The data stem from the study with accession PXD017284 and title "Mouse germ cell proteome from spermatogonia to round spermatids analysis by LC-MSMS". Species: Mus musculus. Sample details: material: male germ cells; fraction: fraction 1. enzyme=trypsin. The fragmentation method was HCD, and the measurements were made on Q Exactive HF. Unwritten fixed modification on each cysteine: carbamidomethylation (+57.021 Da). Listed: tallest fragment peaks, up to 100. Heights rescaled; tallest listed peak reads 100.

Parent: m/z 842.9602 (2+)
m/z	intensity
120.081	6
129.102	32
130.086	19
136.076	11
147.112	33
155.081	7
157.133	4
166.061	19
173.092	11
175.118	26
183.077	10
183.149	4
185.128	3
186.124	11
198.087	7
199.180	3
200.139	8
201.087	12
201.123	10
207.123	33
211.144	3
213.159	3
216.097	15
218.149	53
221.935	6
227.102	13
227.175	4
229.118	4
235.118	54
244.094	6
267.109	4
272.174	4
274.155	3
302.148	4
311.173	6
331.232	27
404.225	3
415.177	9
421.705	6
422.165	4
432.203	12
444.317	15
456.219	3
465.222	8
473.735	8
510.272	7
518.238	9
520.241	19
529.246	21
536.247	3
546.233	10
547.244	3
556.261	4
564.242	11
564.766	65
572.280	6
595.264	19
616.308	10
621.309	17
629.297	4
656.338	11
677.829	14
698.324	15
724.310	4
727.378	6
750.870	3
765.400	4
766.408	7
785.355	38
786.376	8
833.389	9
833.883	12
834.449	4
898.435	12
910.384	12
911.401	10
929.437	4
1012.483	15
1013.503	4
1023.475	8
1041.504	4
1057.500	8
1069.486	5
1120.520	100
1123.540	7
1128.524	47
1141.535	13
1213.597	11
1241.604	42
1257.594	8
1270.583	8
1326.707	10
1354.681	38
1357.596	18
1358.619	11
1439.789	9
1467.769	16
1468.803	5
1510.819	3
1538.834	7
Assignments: 147.112 y1+ | 218.149 y2+ | 331.232 y3+ | 444.317 y4+ | 656.338 b5+ | 727.378 b6+ | 421.705 b7++ | 929.437 b8+ | 465.222 b8++ | 1057.500 b9+ | 529.246 b9++ | 1128.524 b10+ | 564.766 b10++ | 1241.604 b11+ | 621.309 b11++ | 1354.681 b12+ | 1467.769 b13+ | 1538.834 b14+ | 129.102 y1-H2O+ | 130.086 y1-NH3+ | 200.139 y2-H2O+ | 201.123 y2-NH3+ | 1510.819 y14-H2O+ | 510.272 b4-NH3+ | 456.219 b8-H2O++ | 520.241 b9-H2O++ | 556.261 b10-NH3++ | 1439.789 a13+ | 834.449 p-NH3++
Interpretation: REQLEADSQALLLAK
How sure: 99%
Modified residues: none
Monoisotopic mass: 1683.9155 Da
Mass error: -5.8 ppm
Intensity explained: 41%
Bonds covered: 10 of 14
Protein: Rootletin (Crocc, Q8CJ40)